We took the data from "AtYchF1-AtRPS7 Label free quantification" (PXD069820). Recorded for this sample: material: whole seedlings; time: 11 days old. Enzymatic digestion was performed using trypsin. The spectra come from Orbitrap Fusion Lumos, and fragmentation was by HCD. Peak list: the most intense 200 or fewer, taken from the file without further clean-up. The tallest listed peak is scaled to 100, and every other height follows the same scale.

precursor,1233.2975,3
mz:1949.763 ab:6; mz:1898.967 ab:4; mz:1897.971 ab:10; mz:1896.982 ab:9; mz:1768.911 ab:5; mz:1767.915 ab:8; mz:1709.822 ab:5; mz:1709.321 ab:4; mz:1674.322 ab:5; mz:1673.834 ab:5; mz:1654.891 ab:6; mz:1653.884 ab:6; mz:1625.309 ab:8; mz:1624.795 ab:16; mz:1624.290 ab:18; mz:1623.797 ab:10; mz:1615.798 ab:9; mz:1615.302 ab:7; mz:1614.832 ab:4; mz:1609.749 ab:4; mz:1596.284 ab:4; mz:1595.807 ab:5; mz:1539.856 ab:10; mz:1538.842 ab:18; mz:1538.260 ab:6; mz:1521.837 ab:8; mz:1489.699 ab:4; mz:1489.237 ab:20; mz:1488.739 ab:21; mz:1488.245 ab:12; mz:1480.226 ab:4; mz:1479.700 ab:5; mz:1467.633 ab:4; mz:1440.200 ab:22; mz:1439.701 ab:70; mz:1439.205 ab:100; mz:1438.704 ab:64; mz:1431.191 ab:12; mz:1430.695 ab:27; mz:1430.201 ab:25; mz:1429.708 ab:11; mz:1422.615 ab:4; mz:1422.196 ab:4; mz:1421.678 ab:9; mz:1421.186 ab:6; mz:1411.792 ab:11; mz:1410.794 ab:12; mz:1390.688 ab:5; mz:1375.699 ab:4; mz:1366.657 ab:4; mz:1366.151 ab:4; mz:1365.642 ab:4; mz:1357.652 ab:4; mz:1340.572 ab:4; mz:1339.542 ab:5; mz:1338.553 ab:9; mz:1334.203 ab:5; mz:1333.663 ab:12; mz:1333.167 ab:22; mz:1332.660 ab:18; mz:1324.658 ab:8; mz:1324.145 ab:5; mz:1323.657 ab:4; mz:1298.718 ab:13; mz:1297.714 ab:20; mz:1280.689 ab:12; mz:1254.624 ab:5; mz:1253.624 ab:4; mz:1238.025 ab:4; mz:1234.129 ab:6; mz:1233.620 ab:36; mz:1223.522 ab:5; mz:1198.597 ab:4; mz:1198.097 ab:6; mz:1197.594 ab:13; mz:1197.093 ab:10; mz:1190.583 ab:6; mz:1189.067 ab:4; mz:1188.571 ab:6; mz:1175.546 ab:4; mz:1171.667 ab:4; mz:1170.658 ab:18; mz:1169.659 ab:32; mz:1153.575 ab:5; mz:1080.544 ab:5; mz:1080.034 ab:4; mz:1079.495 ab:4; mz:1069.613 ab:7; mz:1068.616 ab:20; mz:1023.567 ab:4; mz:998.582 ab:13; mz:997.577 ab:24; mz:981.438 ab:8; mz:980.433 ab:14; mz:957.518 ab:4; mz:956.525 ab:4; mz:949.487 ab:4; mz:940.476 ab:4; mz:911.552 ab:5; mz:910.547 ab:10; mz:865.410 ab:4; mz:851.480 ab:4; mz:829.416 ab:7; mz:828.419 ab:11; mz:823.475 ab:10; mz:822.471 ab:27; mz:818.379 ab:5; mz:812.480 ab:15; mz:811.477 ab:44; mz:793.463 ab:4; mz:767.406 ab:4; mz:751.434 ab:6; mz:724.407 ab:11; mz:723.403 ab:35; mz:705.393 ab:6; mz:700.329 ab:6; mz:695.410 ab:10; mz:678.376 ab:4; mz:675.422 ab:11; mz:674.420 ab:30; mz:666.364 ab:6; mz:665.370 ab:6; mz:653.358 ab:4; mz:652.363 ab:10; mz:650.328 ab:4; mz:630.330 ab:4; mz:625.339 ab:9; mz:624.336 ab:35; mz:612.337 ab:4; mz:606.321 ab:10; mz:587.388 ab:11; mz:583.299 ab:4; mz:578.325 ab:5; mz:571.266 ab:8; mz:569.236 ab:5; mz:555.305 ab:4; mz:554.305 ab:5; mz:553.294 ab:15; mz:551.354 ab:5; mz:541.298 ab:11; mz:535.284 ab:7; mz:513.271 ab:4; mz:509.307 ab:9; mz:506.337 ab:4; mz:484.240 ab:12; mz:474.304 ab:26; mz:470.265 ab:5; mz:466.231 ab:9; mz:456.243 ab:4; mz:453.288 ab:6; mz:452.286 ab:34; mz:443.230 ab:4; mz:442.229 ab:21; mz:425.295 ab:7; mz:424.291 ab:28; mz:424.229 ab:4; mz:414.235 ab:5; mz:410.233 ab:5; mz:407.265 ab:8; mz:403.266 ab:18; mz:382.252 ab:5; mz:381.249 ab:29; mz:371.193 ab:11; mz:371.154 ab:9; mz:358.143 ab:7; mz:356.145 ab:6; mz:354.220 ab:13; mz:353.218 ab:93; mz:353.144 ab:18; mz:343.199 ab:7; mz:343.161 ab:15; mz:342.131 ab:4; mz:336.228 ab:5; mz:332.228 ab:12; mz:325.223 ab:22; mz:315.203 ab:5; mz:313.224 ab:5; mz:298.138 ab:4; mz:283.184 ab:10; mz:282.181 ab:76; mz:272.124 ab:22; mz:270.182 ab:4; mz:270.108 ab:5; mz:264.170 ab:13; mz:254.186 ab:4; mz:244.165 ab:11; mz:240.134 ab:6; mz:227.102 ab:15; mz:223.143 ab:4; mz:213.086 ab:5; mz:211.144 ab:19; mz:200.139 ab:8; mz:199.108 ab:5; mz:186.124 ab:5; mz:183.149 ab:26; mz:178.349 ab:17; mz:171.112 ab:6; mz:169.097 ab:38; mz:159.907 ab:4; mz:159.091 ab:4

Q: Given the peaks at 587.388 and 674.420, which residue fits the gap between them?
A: The interval measures 87.032 and matches serine (S), residue mass 87.032.

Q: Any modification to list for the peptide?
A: No, none.

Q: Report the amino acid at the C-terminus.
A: Lysine, written K.

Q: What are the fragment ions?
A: 332.228 -> y3 +GKK | 403.266 -> y4 +A | 474.304 -> y5 +A | 587.388 -> y6 +L | 674.420 -> y7 +S | 811.477 -> y8 +H | 910.547 -> y9 +V | 997.577 -> y10 +S | 1068.616 -> y11 +A | 1169.659 -> y12 +T | 1297.714 -> y13 +Q | 1410.794 -> y14 +L | 1653.884 -> y16 +DQ | 1767.915 -> y17 +N | 1896.982 -> y18 +E | 1080.034 -> y20++ +FD | 1153.575 -> y21++ +F | 1197.093 -> y22++ +S | 1253.624 -> y23++ +I | 1332.660 -> y25++ +GT | 1438.704 -> y27++ +PD | 1488.245 -> y28++ +V | 1623.797 -> y31++ +GDV | 169.097 -> b2 +AP | 282.181 -> b3 +I | 353.218 -> b4 +A | 452.286 -> b5 +V | 509.307 -> b6 +G | 624.336 -> b7 +D | 723.403 -> b8 +V | 822.471 -> b9 +V | 315.203 -> y3-NH3 | 793.463 -> y8-H2O | 1280.689 -> y13-NH3 | 1521.837 -> y15-NH3 | 940.476 -> y18-NH3++ | 1188.571 -> y22-NH3++ | 1323.657 -> y25-H2O++ | 1429.708 -> y27-H2O++ | 1430.201 -> y27-NH3++ | 1615.302 -> y31-NH3++ | 264.170 -> b3-H2O | 606.321 -> b7-H2O | 705.393 -> b8-H2O | 254.186 -> a3 | 325.223 -> a4 | 424.291 -> a5 | 695.410 -> a8 | 171.112 -> int AV | 183.149 -> int PI-CO | 186.124 -> int GK | 211.144 -> int PI | 213.086 -> int PD | 270.108 -> int PDG | 272.124 -> int VGD | 343.161 -> int AVGD | 343.199 -> int LQT | 371.154 -> int PDGT | 371.193 -> int VGDV | 381.249 -> int PIAV | 414.235 -> int LQTA | 484.240 -> int PDGTI | 553.294 -> int PIAVGD | 283.184 -> b3 isotope | 354.220 -> b4 isotope | 382.252 -> int PIAV isotope | 425.295 -> a5 isotope | 453.288 -> b5 isotope | 625.339 -> b7 isotope | 675.422 -> y7 isotope | 724.407 -> b8 isotope | 812.480 -> y8 isotope | 823.475 -> b9 isotope | 911.552 -> y9 isotope | 998.582 -> y10 isotope | 1069.613 -> y11 isotope | 1080.544 -> y20++ isotope | 1170.658 -> y12 isotope | 1171.667 -> y12 2nd isotope | 1189.067 -> y22-NH3++ isotope | 1197.594 -> y22++ isotope | 1198.097 -> y22++ 2nd isotope | 1198.597 -> y22++ 3rd isotope | 1298.718 -> y13 isotope | 1333.167 -> y25++ isotope | 1333.663 -> y25++ 2nd isotope | 1411.792 -> y14 isotope | 1430.695 -> y27-NH3++ isotope | 1431.191 -> y27-NH3++ 2nd isotope | 1439.205 -> y27++ isotope | 1439.701 -> y27++ 2nd isotope | 1440.200 -> y27++ 3rd isotope | 1488.739 -> y28++ isotope | 1489.237 -> y28++ 2nd isotope | 1615.798 -> y31-NH3++ isotope | 1624.290 -> y31++ isotope | 1624.795 -> y31++ 2nd isotope | 1625.309 -> y31++ 3rd isotope | 1654.891 -> y16 isotope | 1768.911 -> y17 isotope | 1897.971 -> y18 isotope | 1898.967 -> y18 2nd isotope

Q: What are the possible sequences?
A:
- APIAVGDVVPDGTISFFDENDQLQTASVHSLAAGKK: 99%

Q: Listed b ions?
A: b2, b3, b4, b5, b6, b7, b8 and b9.

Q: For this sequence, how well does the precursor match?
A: Calculation gives m/z 1233.2951, hence an error of +1.9 ppm.